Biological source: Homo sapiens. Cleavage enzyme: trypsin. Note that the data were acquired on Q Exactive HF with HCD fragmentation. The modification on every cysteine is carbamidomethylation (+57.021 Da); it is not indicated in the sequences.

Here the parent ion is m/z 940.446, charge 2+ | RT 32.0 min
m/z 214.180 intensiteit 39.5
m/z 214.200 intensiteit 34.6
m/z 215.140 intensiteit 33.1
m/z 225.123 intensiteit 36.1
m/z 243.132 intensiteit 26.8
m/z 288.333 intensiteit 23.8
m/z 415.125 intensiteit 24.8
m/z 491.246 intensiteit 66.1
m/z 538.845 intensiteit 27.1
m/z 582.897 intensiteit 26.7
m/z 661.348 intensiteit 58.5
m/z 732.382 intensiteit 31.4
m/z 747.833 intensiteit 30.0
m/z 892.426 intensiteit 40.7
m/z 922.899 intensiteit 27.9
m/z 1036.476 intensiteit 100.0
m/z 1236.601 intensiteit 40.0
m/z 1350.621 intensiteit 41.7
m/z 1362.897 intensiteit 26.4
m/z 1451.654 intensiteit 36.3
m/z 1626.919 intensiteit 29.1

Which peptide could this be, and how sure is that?
ELGETNK[Lactyl]GSCAGLSQEK, high

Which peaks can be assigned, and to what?
1036.48 -> y10, 491.25 -> y4, 661.35 -> y6, 1350.62 -> y12, 892.43 -> y8, 1236.60 -> y11, 1451.65 -> y13, 225.12 -> b2-H2O, 215.14 -> a2, 732.38 -> y7, 243.13 -> b2

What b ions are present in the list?
b2.

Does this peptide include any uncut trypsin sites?
No.